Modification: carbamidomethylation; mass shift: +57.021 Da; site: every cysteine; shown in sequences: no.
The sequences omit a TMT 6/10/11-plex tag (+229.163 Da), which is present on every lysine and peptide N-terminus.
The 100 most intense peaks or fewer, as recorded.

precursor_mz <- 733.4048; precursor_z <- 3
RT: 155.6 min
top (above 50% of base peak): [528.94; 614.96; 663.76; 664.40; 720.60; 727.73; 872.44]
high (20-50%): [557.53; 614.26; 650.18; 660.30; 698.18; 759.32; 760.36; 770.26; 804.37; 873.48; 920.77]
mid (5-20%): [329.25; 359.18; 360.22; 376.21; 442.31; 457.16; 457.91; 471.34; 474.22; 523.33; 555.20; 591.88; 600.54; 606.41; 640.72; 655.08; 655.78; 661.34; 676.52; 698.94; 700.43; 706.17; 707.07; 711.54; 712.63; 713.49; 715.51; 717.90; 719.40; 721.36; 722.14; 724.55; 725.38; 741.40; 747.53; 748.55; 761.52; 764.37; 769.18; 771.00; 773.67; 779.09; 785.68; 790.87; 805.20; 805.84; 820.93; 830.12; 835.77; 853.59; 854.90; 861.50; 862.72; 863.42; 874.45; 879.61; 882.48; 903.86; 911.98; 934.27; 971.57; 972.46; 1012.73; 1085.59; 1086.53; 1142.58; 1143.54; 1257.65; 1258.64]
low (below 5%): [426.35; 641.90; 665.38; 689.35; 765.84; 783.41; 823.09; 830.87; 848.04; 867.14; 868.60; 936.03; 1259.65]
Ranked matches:
1) VLFSAGHDGNVIVWDLAR (confidence 99%)
Modified residues: only the fixed ones; Elemental formula: C98[13C]4H157N26[15N]O27; Theoretical neutral mass: 2197.1847 Da; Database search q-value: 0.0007; Organism: Homo sapiens; Order taken from the database: F3-S4, L16-A17
Labelled peaks: 359.18 y3 +LAR, 474.22 y4 +D, 660.30 y5 +W, 759.32 y6 +V, 872.44 y7 +I, 971.57 y8 +V, 1085.59 y9 +N, 1142.58 y10 +G, 1257.65 y11 +D, 698.18 y12²⁺ +H, 329.25 b1 +V, 442.31 b2 +L, 676.52 b4 +FS, 747.53 b5 +A, 804.37 b6 +G, 471.34 b7²⁺ +H, 528.94 b8²⁺ +D, 557.53 b9²⁺ +G, 614.26 b10²⁺ +N, 663.76 b11²⁺ +V, 720.60 b12²⁺ +I, 770.26 b13²⁺ +V, 920.77 b15²⁺ +WD, 1012.73 b17²⁺ +LA, 457.16 y4-NH3, 741.40 y6-H2O, 711.54 b12-H2O²⁺, 719.40 a5, 727.73 precursor-H2O³⁺, 360.22 y3 13C, 661.34 y5 13C, 760.36 y6 13C, 805.20 b6 13C, 1258.64 y11 13C

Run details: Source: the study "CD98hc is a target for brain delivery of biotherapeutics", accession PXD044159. The sample was taken from Homo sapiens. The enzyme used for digestion was trypsin. Instrument and fragmentation method: Orbitrap Fusion, CID. Fragments were measured at unit resolution, so match them within 0.5 m/z.